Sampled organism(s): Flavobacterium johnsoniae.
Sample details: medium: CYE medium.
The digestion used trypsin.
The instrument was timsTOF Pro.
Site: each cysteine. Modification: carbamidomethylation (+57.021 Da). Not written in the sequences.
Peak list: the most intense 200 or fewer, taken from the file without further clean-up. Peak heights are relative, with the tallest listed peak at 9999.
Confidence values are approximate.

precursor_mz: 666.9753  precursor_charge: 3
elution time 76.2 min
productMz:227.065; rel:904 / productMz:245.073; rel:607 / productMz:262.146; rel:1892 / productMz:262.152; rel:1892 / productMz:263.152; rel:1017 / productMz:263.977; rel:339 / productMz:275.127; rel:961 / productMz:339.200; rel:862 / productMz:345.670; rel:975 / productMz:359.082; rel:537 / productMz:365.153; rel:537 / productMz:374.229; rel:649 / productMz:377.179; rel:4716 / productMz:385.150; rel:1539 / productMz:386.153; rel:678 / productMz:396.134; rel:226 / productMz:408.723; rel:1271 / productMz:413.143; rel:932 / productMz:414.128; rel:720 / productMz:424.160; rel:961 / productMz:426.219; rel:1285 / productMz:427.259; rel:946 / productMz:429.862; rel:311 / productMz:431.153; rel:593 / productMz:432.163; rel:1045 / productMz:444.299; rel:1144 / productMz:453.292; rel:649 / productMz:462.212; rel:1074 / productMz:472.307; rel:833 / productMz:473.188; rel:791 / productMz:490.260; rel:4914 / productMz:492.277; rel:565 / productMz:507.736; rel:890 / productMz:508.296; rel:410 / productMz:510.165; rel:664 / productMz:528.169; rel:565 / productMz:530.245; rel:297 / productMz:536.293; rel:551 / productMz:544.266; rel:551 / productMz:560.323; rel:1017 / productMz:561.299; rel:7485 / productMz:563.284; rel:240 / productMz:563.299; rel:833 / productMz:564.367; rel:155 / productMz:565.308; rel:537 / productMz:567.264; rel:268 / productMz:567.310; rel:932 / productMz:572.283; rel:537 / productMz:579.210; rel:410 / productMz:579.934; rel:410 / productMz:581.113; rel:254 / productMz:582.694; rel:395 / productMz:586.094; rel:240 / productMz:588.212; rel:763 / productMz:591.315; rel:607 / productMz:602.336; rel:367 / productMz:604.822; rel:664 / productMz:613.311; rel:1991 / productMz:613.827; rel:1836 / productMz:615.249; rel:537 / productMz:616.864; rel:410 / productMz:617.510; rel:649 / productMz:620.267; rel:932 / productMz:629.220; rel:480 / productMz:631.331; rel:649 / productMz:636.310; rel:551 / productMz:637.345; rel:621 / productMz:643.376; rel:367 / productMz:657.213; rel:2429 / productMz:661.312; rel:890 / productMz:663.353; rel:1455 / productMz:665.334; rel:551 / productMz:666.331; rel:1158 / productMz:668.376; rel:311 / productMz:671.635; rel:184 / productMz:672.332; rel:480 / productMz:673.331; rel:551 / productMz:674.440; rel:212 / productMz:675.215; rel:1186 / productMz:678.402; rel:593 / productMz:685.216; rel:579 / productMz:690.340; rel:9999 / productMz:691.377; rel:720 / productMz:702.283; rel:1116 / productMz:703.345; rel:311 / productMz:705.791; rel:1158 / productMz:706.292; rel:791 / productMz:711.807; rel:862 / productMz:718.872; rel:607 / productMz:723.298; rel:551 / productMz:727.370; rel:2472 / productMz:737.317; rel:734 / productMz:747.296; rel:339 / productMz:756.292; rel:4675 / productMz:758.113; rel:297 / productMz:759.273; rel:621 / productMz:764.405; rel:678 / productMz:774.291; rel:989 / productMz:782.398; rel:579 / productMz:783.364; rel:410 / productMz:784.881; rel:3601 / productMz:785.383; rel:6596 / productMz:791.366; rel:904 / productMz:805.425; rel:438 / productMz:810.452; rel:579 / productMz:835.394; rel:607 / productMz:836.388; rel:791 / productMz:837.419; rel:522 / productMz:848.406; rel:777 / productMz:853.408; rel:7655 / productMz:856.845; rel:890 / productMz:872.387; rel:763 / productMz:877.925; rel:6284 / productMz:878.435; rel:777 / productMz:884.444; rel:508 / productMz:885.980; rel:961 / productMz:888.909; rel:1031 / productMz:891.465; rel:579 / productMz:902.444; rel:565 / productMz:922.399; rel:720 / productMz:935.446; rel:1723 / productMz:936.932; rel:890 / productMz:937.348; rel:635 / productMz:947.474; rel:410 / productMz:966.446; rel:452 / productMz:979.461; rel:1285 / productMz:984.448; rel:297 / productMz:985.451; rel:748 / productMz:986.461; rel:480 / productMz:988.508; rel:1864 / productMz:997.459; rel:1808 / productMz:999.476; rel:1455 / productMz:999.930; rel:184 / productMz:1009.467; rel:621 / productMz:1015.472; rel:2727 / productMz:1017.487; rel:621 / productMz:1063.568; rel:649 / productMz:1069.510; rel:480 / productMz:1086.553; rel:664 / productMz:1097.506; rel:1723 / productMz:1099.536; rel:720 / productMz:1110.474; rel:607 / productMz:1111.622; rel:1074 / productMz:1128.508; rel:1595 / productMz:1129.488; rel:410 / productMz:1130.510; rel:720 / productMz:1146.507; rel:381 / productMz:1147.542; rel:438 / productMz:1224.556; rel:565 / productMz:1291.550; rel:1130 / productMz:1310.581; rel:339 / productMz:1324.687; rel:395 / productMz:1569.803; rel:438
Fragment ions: 262.15 [y2 +SR] | 377.18 [y3 +D] | 490.26 [y4 +L] | 561.30 [y5 +A] | 690.34 [y6 +E] | 345.67 [y6++] | 853.41 [y7 +Y] | 984.45 [y8 +M] | 1097.51 [y9 +L] | 613.31 [y10++ +K] | 1324.69 [y11 +V] | 727.37 [y12++ +E] | 784.88 [y13++ +D] | 877.93 [y14++ +W] | 935.45 [y15++ +D] | 245.07 [b2 +ED] | 431.15 [b3 +W] | 675.22 [b5 +DE] | 774.29 [b6 +V] | 1015.47 [b8 +KL] | 1146.51 [b9 +M] | 544.27 [y5-NH3] | 672.33 [y6-H2O] | 835.39 [y7-H2O] | 836.39 [y7-NH3] | 966.45 [y8-H2O] | 718.87 [y12-NH3++] | 227.07 [b2-H2O] | 413.14 [b3-H2O] | 528.17 [b4-H2O] | 657.21 [b5-H2O] | 756.29 [b6-H2O] | 997.46 [b8-H2O] | 1128.51 [b9-H2O] | 1129.49 [b9-NH3] | 1291.55 [b10-H2O] | 661.31 [precursor-NH3+++] | 536.29 [internal KLMY] | 785.38 [y13++ isotope]
Top candidate: EDWDEVKLMYEALDSR
Confidence: high
Modifications: none; Calculated mass: 1997.9041 Da; Error: +0.0 ppm; Explained intensity: 53%; Cleavages seen: 14 of 15; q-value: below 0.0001; Observed mass: 1997.904 Da; Stretches of unproven order: S15-R16